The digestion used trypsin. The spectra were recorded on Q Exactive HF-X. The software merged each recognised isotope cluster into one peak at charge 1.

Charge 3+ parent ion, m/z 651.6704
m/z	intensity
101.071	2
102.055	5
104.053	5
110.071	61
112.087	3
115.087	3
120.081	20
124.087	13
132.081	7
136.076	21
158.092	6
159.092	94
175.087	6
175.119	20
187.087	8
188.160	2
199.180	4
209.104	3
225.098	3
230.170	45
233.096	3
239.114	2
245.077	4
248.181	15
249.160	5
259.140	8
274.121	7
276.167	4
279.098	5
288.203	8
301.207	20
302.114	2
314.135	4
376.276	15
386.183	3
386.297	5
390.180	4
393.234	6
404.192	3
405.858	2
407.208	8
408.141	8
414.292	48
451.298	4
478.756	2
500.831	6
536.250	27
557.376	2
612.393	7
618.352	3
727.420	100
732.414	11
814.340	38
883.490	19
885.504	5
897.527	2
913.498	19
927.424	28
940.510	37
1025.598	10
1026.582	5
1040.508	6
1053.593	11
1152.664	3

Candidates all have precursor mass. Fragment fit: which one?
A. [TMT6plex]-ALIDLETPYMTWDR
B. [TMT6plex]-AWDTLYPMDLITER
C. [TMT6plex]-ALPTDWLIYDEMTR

C ([TMT6plex]-ALPTDWLIYDEMTR). b and y ions matched in the spectrum: 3 for A, 2 for B and 13 for C.

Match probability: 0.99
What each peak is: 727.420 is b5; 159.092 is imm(W); 414.292 is b2; 230.170 is cleaved tag; 814.340 is y6; 927.424 is y7; 536.250 is y4; 136.076 is imm(Y); 301.207 is b1; 175.119 is y1; 913.498 is b6; 259.140 is y2-NH3; 408.141 is internal YDE; 407.208 is y3; 612.393 is b4; 274.121 is internal DW-CO; 158.092 is y1-NH3; 1040.508 is y8; 279.098 is internal YD; 102.055 is imm(E); 386.297 is a2; 1026.582 is b7; 104.053 is imm(M); 885.504 is a6; 245.077 is internal DE; 276.167 is y2; 390.180 is y3-NH3; 314.135 is internal PTD; 233.096 is internal MT; 112.087 is imm(R-NH3); 302.114 is internal DW